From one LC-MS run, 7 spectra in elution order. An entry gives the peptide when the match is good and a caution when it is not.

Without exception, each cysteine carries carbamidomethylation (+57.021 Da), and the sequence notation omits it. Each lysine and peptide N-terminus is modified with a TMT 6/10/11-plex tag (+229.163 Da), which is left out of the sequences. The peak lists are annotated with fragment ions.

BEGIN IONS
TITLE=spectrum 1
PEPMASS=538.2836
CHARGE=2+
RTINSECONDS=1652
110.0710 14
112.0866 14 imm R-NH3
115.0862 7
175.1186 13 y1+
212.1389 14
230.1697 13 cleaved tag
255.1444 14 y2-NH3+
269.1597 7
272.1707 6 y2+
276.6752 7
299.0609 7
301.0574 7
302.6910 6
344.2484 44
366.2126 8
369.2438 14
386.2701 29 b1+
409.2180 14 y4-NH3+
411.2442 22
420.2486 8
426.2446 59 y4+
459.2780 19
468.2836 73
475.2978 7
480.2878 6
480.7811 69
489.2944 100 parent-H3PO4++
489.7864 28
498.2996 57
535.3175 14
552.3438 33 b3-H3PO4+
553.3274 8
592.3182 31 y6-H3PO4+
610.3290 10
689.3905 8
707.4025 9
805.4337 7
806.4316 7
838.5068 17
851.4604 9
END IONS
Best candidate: RPS[Phospho]PGPR
P(correct): 0.99
Monoisotopic mass: 1074.5538 Da; Explained intensity: 39%

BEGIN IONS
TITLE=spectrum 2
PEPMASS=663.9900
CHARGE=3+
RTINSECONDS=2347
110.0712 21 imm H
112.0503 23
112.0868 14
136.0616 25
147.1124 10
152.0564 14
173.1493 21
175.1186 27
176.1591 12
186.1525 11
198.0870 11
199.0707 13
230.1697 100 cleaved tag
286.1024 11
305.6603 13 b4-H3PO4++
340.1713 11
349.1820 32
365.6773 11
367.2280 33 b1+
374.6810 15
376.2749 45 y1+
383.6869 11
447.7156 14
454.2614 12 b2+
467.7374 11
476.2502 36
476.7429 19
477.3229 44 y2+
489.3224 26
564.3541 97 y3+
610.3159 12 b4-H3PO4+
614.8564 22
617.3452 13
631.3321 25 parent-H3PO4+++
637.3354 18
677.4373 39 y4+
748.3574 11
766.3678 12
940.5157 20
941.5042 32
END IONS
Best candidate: HSSS[Phospho]SSQSSEISTK
P(correct): 0.50
Competing matches: HSS[Phospho]SSSQSSEISTK (confidence 0.40); HSSSS[Phospho]SQSSEISTK (confidence 0.05)
Same sequence; the site is what is uncertain.

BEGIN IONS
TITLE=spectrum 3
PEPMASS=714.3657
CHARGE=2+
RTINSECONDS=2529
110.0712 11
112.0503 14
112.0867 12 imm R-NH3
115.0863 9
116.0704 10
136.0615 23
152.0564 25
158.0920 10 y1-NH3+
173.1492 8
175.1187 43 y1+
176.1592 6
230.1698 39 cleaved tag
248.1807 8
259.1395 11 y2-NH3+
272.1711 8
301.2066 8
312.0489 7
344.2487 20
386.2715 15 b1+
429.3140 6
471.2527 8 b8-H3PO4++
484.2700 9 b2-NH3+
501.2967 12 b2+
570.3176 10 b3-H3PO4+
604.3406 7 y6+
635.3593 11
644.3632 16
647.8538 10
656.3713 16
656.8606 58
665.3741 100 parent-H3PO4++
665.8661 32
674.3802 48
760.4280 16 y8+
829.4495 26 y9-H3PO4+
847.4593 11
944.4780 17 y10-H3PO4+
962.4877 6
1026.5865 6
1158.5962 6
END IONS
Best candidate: RDS[Phospho]GVGASLTR
P(correct): 0.99
Monoisotopic mass: 1426.7132 Da; Explained intensity: 47%

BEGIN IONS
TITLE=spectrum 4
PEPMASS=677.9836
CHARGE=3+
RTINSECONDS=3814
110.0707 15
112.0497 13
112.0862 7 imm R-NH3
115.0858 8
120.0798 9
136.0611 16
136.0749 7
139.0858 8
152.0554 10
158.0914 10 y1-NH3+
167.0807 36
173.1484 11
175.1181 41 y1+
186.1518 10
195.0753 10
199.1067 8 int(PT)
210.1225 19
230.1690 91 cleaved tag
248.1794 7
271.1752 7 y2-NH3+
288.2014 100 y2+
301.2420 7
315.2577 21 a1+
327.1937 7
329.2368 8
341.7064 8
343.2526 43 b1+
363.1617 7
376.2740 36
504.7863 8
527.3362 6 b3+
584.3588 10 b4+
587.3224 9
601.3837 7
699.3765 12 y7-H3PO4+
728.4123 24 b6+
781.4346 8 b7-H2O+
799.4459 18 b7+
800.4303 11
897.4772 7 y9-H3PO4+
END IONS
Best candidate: LPSGSGAAS[Phospho]PTGS[Phospho]AVDIR
P(correct): 0.90
Competing matches: LPSGSGAAS[Phospho]PT[Phospho]GSAVDIR (confidence 0.05)
Same sequence; the site is what is uncertain.
Monoisotopic mass: 2030.9278 Da; Explained intensity: 59%

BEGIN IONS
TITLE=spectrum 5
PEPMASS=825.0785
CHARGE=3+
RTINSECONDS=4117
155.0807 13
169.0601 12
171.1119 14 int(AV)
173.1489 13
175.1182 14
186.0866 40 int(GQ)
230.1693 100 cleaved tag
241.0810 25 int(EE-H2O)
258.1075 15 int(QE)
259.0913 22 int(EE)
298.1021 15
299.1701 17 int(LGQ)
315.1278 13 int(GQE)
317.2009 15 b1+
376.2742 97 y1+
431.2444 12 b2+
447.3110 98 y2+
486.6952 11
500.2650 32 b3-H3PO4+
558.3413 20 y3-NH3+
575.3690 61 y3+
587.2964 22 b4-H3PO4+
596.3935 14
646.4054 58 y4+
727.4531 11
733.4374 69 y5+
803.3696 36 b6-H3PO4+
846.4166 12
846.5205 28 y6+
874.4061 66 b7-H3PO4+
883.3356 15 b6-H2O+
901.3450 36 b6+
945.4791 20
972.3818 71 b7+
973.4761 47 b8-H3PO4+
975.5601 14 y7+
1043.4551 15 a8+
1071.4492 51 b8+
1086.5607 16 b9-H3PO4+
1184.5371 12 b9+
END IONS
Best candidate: SNS[Phospho]SSEAVLGQEELSAQAK
P(correct): 0.70
Competing matches: SNSS[Phospho]SEAVLGQEELSAQAK (confidence 0.25)
Same sequence; the site is what is uncertain.

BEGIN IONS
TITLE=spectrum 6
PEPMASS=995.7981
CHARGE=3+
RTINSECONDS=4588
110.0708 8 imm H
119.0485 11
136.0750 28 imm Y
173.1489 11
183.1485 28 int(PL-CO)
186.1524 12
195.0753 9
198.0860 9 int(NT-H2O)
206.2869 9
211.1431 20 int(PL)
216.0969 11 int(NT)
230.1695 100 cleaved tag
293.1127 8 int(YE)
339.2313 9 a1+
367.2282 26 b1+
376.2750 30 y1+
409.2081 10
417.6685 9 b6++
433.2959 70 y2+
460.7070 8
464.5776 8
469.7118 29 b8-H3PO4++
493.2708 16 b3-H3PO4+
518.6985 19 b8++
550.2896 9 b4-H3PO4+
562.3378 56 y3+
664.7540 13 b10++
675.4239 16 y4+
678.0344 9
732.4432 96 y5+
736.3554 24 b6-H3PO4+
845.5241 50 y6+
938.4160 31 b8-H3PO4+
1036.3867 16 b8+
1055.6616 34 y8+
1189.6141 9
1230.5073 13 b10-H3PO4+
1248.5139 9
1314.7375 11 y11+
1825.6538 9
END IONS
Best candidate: HGS[Phospho]GADSDYENTQSGDPLLGLEGK
P(correct): 0.98
Monoisotopic mass: 2984.3806 Da; Explained intensity: 87%

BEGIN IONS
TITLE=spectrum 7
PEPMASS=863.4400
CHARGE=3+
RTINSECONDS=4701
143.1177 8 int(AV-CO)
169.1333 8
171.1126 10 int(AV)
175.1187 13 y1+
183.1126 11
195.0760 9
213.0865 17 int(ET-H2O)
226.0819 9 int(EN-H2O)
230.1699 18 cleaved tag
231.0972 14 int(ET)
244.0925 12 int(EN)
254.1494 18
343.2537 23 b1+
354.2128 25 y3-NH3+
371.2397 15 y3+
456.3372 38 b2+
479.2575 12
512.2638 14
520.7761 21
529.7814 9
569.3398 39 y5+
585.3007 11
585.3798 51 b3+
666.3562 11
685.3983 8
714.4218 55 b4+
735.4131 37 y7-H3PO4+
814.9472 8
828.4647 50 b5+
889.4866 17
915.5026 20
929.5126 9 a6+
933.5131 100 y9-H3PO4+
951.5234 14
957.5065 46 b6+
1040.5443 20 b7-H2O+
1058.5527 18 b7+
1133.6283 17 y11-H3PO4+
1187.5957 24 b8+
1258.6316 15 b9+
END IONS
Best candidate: LLEENETEAVTVPTPS[Phospho]PTPVR
P(correct): 0.95
Monoisotopic mass: 2587.2985 Da; Explained intensity: 78%

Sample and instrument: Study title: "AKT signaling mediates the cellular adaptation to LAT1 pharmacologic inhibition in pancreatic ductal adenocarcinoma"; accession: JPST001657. In terms of species, the sample is from Homo sapiens. Protease used: trypsin. Acquired on Q Exactive.